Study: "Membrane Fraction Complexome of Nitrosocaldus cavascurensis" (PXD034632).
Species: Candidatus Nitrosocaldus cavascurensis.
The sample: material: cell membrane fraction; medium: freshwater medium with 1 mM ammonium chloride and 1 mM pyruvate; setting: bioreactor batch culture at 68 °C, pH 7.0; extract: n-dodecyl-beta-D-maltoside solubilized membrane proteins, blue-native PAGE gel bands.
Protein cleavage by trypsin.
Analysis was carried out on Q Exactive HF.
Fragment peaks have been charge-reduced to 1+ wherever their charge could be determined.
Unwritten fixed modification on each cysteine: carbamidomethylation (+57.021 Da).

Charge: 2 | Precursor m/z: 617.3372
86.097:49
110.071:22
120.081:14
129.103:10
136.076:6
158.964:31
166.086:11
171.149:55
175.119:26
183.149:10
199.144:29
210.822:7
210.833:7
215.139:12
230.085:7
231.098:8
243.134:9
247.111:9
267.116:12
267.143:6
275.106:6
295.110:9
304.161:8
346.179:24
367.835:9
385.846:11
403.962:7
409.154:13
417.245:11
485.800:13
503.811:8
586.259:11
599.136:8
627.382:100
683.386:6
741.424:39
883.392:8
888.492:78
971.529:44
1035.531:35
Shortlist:
- VVM(+15.99)FNPILER - high, 99%
PTMs: oxidation on M3
Elemental formula: C56H92N14O15S
Precursor error: +0.9 ppm
Intensity explained: 73%
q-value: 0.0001
Marked peaks: 86.10 Imm-L/I; 120.08 Imm-F; 171.15 a2; 175.12 y1; 199.14 b2; 215.14 internal LE-CO; 243.13 internal LE; 247.11 internal VM(+15.99); 267.12 internal M(+15.99)F-CO; 295.11 internal M(+15.99)F; 304.16 y2; 346.18 b3; 409.15 internal M(+15.99)FN; 417.25 y3; 627.38 y5; 741.42 y6; 888.49 y7; 971.53 y8-CH4SO; 1035.53 y8